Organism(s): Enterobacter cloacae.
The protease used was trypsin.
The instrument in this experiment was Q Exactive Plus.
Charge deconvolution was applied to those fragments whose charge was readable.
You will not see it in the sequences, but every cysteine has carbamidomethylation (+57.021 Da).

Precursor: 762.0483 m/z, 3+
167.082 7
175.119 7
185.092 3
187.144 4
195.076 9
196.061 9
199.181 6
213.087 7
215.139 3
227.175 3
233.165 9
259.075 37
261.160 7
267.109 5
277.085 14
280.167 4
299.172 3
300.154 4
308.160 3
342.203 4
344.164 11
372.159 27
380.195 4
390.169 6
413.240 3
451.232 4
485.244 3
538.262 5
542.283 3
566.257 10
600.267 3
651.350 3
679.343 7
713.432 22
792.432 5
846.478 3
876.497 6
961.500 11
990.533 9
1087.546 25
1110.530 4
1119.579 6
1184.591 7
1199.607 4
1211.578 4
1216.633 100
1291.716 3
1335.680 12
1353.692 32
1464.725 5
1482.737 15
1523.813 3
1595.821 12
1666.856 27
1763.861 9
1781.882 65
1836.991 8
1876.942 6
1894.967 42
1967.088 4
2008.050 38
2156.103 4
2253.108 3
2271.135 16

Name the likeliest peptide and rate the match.
EM(ox)LLDAIEHPENYPNLTIR - very strong, 99%

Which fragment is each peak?
y_10 1216.633
y_15 1781.882
y_16 1894.967
y_17 2008.050
b_2-18 259.075
y_11 1353.692
y_14 1666.856
b_3-18 372.159
y_6 713.432
y_12 1482.737
b_2 277.085
y_13 1595.821
y_11-18 1335.680
y_15-18 1763.861
y_8 990.533
y_1 175.119
b_2-64 213.087
y_16-18 1876.942
b_3 390.169
y_7 876.497
y_9 1119.579
LL-28 internal 199.181
EH internal 267.109
y_12-18 1464.725
LDA internal 300.154
AIEH internal 451.232
LT-28 internal 187.144
LLD internal 342.203
IEH internal 380.195
y_10-17 1199.607
b_4-18 485.244
b_5-18 600.267
LT internal 215.139
LLDA internal 413.240
LL internal 227.175

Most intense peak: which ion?
m/z 1216.633 is y_10: the last 10 residues (PENYPNLTIR), charge 1+.

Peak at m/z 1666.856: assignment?
The peak at m/z 1666.856 comes from y_14, that is, the last 14 residues (AIEHPENYPNLTIR), charge 1+.